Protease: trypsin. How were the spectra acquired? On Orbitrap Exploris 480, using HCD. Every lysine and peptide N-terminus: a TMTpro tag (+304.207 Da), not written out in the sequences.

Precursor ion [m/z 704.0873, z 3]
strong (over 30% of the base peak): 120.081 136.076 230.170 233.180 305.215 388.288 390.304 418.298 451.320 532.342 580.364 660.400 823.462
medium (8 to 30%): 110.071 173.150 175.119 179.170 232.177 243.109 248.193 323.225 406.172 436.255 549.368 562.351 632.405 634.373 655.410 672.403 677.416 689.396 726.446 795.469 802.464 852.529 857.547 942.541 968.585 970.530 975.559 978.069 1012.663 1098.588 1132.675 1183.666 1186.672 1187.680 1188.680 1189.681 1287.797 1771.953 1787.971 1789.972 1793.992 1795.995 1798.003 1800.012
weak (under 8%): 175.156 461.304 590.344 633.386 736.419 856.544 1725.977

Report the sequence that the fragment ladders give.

The precursor appears at m/z 704.0873 with charge 3+; its neutral mass is 2109.240 Da.

y series, C-terminal end first, starting from the mass of water plus a proton (19.018):
y1 451.320: +432.302 = K(+304.21)
y2 580.364: +129.044 = E
y3 1012.663: +432.299 = K(+304.21)
y5 1287.797: +275.134 = possibly F + Q
The last y ion falls 822.45 short of MH+, which corresponds to residues not identified by this step

b series, read from the N-terminus, starting from a proton (1.007):
b1 418.298: +417.291 = L/I with the terminal +304.21
b2 532.342: +114.044 = N
b3 660.400: +128.058 = Q
b4 823.462: +163.062 = Y
b5 970.530: +147.068 = F
b6 1098.588: +128.058 = Q
Interval from the last b ion to the full peptide (MH+ less H2O): 993.65 = residues not identified by this step

Match = LNQYFQKEK, mass (calc.) = 2109.240 Da. The ladders do not distinguish L from I.

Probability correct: 99%
Assigned peaks: 451.32 (y1), 580.36 (y2), 1012.66 (y3), 1287.80 (y5), 418.30 (b1), 532.34 (b2), 660.40 (b3), 823.46 (b4), 970.53 (b5), 1098.59 (b6), 562.35 (y2-H2O), 390.30 (a1), 632.41 (a3), 795.47 (a4), 942.54 (a5), 406.17 (int(NQY)), 120.08 (immonium F), 136.08 (immonium Y), 305.22 (tag ion)